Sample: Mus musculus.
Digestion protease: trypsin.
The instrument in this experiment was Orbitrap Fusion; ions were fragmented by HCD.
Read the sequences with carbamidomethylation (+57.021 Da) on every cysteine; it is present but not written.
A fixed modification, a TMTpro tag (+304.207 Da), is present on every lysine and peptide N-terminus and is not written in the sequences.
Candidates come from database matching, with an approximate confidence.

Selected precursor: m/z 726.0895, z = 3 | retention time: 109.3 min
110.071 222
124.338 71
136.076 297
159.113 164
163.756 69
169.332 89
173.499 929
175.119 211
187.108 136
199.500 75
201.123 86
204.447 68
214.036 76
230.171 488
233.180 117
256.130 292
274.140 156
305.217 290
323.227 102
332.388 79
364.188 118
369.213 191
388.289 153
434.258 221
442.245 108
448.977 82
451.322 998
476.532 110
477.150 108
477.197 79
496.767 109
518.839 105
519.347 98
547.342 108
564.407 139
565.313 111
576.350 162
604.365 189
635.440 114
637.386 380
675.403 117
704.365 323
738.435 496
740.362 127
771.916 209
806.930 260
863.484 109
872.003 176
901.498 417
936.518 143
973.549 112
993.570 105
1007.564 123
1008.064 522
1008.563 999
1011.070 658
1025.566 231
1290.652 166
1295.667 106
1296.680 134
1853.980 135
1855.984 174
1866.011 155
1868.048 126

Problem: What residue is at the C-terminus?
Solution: K, lysine.

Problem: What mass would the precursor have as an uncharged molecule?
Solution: 2175.247 Da = 3 × (m/z − 1.00728).

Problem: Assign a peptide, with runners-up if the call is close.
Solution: EAVKDCTEALK
Match confidence: confident, 99%

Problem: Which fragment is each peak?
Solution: 451.322 [y1+]; 305.217 [cleaved tag]; 806.930 [b9++]; 1025.566 [y6+]; 434.258 [b1+]; 604.365 [b3+]; 872.003 [y10++]; 576.350 [b5++]; 564.407 [y2+]; 1007.564 [y6-H2O+]; 635.440 [y3+]; 518.839 [b4++]